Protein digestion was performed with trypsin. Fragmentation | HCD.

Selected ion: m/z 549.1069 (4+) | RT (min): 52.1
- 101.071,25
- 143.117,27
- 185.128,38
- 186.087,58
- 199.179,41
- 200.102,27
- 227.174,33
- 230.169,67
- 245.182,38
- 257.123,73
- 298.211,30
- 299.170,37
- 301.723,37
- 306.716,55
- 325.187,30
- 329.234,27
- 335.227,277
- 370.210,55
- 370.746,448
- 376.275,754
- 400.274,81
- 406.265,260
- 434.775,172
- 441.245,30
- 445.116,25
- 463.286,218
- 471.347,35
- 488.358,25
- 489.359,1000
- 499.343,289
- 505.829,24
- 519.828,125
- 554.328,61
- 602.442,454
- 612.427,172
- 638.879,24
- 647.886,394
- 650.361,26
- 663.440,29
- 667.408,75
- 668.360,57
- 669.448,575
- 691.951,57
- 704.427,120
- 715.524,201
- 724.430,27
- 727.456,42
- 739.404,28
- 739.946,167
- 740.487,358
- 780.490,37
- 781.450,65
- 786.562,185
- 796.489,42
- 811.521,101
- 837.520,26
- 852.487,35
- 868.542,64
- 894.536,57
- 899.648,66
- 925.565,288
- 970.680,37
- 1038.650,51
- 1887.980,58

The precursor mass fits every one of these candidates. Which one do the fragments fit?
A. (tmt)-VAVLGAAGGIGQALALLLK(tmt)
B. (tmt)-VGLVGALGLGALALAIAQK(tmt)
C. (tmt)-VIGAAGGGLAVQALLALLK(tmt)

A, that is, (tmt)-VAVLGAAGGIGQALALLLK(tmt).

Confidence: highly likely, 90%
Annotated peaks:
376.275 → y1
489.359 → y2
245.182 → y2++
602.442 → y3
301.723 → y3++
715.524 → y4
786.562 → y5
899.648 → y6
970.680 → y7
663.440 → y11++
691.951 → y12++
329.234 → b1
400.274 → b2
499.343 → b3
612.427 → b4
669.448 → b5
740.487 → b6
811.521 → b7
868.542 → b8
925.565 → b9
1038.650 → b10
471.347 → a3
185.128 → AL internal
186.087 → GQ internal
199.179 → LL-CO internal
200.102 → QA internal
227.174 → LL internal
257.123 → GQA internal
298.211 → LAL internal
299.170 → IGQ internal
370.210 → IGQA internal
101.071 → imm. Q
230.169 → intact tag